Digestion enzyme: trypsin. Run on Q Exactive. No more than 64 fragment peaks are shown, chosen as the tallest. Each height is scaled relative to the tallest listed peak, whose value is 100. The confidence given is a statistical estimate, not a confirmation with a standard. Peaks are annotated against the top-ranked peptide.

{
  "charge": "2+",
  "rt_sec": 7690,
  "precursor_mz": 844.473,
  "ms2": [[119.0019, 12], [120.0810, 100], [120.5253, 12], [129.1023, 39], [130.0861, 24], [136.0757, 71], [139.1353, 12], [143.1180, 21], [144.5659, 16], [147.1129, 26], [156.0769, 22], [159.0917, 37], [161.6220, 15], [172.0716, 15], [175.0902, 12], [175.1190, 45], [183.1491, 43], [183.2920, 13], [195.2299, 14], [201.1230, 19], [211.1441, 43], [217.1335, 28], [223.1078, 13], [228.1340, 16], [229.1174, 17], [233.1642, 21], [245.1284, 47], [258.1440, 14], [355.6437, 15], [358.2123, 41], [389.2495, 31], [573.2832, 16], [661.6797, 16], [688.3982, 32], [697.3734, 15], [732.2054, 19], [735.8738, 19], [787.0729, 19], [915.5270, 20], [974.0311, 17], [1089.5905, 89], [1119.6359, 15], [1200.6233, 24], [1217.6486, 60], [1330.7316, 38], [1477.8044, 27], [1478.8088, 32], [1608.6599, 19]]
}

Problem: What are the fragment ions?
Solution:
y1+: 175.1190
y3+: 389.2495
y6+: 688.3982
y8+: 915.5270
y10+: 1089.5905
y11+: 1217.6486
y12+: 1330.7316
y13+: 1477.8044
b2+: 211.1441
b3+: 358.2123
y11-NH3+: 1200.6233
a2+: 183.1491
int(LD-CO): 201.1230
int(PF-CO): 217.1335
int(NL): 228.1340
int(LD): 229.1174
int(PF): 245.1284
imm F: 120.0810
y13+ 13C: 1478.8088

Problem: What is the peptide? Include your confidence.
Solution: LPFLQSSNLALDTLR
Confidence: 99%